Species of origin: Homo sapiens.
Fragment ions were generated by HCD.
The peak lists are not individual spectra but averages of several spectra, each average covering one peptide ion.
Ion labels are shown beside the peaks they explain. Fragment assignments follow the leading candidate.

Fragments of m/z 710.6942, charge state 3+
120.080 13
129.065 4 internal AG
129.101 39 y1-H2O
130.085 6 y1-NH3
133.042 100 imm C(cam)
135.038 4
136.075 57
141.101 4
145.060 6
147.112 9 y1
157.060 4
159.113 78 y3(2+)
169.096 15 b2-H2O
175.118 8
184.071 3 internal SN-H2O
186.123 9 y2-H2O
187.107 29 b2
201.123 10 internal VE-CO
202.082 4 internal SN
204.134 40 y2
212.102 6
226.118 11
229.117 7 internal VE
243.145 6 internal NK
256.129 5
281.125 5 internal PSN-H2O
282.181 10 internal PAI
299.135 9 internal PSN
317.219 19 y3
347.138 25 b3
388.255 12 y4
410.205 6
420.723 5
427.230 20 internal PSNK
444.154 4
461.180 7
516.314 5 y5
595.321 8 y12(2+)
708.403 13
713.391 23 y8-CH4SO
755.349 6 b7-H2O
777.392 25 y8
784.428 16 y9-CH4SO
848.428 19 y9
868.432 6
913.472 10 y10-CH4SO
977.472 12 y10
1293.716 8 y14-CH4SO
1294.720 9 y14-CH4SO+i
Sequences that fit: {"SVC[Carbamidomethyl]PSNKPAIVEAGGM[Oxidation]QALGK": "99%"}
Formula: C89H152N26O30S2
Matched intensity: 79%
Cleavages seen: 11 of 20
Residues the ladder does not order: S1-V2, P4-A9, I10-V11, G14-M16